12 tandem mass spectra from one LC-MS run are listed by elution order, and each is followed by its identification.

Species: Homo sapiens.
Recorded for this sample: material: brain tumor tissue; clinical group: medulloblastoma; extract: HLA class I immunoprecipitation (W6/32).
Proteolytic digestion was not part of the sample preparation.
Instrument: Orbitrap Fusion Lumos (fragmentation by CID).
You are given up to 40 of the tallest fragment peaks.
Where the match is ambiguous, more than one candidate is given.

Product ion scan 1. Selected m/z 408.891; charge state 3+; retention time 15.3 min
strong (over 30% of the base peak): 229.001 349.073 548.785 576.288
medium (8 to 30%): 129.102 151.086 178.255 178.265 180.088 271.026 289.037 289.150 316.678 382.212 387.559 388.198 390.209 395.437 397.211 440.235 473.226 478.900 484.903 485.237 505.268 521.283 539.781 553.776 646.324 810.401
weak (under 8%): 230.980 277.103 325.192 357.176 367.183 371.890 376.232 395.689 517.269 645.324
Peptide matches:
* KSKAPHWTNR, probability 0.99
Neutral mass: 1223.651 Da
Residues the ladder does not order: K3-A4, T8-R10
Identified fragments: b6-NH3++ 316.678, b6++ 325.192, y5++ 357.176, y3+ 390.209, y8++ 505.268, y9-H2O++ 539.781, y9++ 548.785, y4+ 576.288, y6+ 810.401

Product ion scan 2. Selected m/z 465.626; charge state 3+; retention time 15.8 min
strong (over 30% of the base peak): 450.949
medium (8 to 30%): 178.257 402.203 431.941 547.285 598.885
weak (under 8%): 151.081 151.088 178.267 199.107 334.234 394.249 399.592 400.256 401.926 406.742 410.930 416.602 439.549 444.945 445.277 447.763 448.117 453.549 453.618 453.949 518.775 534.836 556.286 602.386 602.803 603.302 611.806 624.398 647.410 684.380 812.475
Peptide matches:
* TPKKKKKRFSF, probability 0.90
Neutral mass: 1393.856 Da
Residues the ladder does not order: R8-F11
Identified fragments: b2+ 199.107, y9+++ 399.592, y6++ 406.742, y10+++ 431.941, y8++ 534.836, y4+ 556.286, y9++ 598.885, y10++ 647.410, y5+ 684.380, y6+ 812.475

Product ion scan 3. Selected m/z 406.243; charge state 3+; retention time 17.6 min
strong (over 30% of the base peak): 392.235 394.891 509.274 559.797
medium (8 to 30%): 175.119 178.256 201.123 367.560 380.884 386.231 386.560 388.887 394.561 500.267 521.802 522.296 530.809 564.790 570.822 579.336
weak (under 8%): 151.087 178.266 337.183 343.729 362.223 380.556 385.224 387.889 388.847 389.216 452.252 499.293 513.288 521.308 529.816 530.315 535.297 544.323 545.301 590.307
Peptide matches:
* RVRNRVNFR, probability 0.90
Neutral mass: 1215.707 Da
Residues the ladder does not order: V2-R5, V6-F8
Identified fragments: y1+ 175.119, b8-NH3++ 513.288, b8++ 521.802, y8-NH3++ 522.296, y8++ 530.809, y4+ 535.297

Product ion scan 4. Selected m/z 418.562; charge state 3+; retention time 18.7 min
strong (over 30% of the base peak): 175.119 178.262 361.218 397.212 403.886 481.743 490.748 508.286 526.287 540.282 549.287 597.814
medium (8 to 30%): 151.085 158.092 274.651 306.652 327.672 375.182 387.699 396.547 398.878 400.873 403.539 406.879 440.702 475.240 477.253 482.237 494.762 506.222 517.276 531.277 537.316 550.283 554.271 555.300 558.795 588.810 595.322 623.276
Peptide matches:
* RTRTGSSFSVR, probability 0.99
Neutral mass: 1252.664 Da
Residues the ladder does not order: T2-S6
Identified fragments: y1-NH3+ 158.092, y1+ 175.119, y3+ 361.218, b9-H2O++ 481.743, b9-NH3++ 482.237, b9++ 490.748, y4+ 508.286, b10-H2O++ 531.277, b10++ 540.282, y10++ 549.287, b5-NH3+ 555.300, y5+ 595.322

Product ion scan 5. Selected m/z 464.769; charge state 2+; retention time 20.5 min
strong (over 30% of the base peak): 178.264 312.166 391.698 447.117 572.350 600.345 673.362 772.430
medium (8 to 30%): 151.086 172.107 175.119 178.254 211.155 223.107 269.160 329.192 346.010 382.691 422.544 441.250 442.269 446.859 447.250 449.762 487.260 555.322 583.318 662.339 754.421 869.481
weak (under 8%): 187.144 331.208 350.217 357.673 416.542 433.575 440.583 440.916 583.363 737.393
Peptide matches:
* RVGSSLPGR, probability 0.99
Neutral mass: 927.523 Da
Residues the ladder does not order: G3-S5, P7-G8
Identified fragments: y1+ 175.119, y3-NH3+ 312.166, y3+ 329.192, b5+ 487.260, a6+ 572.350, b6-NH3+ 583.318, b6+ 600.345, y7+ 673.362, b8-NH3+ 737.393, b8+ 754.421, y8+ 772.430

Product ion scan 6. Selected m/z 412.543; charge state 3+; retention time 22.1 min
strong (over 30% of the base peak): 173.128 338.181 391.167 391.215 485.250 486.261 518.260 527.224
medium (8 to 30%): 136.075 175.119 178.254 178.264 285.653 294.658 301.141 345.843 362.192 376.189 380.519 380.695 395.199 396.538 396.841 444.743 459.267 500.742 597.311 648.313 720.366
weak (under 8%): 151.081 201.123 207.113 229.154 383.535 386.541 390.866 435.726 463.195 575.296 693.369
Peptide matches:
* SSRKEYFYR, probability 0.99
Neutral mass: 1234.607 Da
Residues the ladder does not order: S2-K4
Identified fragments: Y immonium 136.075, y1+ 175.119, b5-H2O++ 285.653, b5++ 294.658, y2+ 338.181, b6++ 376.189, y8+++ 383.535, b4+ 459.267, y3+ 485.250, y4+ 648.313

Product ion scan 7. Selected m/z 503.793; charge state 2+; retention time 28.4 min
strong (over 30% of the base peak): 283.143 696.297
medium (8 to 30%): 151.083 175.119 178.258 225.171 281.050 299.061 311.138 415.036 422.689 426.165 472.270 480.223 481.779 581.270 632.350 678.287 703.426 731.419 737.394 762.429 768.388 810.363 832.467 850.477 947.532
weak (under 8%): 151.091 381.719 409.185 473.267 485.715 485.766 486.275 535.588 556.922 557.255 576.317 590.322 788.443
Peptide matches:
* RIFSGAVTR, probability 0.99
Neutral mass: 1005.571 Da
Residues the ladder does not order: S4-A6
Identified fragments: y1+ 175.119, y6+ 590.322, b6+ 632.350, a7+ 703.426, b7+ 731.419, y7+ 737.394, b8+ 832.467, y8+ 850.477

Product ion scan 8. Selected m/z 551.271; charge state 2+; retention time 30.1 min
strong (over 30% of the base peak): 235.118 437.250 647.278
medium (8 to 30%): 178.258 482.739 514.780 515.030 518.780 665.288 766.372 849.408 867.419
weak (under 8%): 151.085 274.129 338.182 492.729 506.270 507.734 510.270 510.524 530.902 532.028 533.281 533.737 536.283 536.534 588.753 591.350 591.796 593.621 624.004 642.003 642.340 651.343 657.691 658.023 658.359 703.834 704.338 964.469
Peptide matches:
* HPTDVDYRV, probability 0.99
Neutral mass: 1100.527 Da
Residues the ladder does not order: V5-D6, Y7-R8
Identified fragments: b2+ 235.118, y3+ 437.250, y8++ 482.739, b8++ 492.729, b6-H2O+ 647.278, y5+ 651.343, b6+ 665.288, y6+ 766.372, y7-H2O+ 849.408, y7+ 867.419, y8+ 964.469

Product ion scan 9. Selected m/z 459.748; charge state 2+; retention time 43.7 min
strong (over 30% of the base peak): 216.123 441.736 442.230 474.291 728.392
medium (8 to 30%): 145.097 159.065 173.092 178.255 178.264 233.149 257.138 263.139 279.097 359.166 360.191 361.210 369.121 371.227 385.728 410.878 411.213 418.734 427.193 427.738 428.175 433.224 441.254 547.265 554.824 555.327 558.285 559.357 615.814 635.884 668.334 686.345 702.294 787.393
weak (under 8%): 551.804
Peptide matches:
* TANGTLQTL, probability 0.95
Neutral mass: 917.481 Da
Residues the ladder does not order: T1-A2, N3-T5
Identified fragments: a2+ 145.097, b2+ 173.092, y2+ 233.149, y3+ 361.210, b5-H2O+ 427.193, b5-NH3+ 428.175, y4+ 474.291, b6+ 558.285, b7-H2O+ 668.334, b7+ 686.345, y7-H2O+ 728.392, b8+ 787.393

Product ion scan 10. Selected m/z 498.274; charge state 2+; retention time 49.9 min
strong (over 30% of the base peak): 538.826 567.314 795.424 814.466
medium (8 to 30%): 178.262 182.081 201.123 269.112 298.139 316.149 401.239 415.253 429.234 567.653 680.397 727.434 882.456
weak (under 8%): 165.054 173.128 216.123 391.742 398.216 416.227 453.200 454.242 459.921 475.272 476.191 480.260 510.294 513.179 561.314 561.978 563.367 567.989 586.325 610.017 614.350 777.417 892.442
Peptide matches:
* LSDLGKLSY, probability 0.99
Neutral mass: 994.533 Da
Residues the ladder does not order: none
Identified fragments: a2+ 173.128, y1+ 182.081, b2+ 201.123, y2+ 269.112, b3-H2O+ 298.139, b3+ 316.149, y7++ 398.216, a4+ 401.239, b4+ 429.234, y4+ 510.294, y5+ 567.314, b6+ 614.350, y6+ 680.397, b7+ 727.434, y7-H2O+ 777.417, y7+ 795.424, b8+ 814.466, y8+ 882.456

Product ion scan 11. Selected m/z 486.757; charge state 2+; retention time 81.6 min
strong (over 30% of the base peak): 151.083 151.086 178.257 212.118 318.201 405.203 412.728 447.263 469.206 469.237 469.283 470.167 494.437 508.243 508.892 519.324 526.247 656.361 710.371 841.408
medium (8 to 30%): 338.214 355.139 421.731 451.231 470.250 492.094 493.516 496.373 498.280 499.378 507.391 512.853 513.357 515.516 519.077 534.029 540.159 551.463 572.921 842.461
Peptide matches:
* EPEAVLAML, probability 0.90
Neutral mass: 971.499 Da
Residues the ladder does not order: E1-V5, L6-A7
Identified fragments: y4+ 447.263, b5-H2O+ 508.243, b5+ 526.247, b7+ 710.371, b8+ 841.408

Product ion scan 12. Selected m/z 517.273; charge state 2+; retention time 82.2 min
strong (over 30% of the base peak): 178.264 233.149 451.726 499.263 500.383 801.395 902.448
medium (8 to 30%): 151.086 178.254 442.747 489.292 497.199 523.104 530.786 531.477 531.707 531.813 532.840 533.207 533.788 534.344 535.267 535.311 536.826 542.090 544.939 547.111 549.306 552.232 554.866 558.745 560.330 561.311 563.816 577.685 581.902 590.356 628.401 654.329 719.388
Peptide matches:
* MPQSPLFTL, probability 0.98
Neutral mass: 1032.531 Da
Residues the ladder does not order: M1-S4, P5-L6
Identified fragments: y2+ 233.149, y5+ 590.356, b6+ 654.329, b7+ 801.395, b8+ 902.448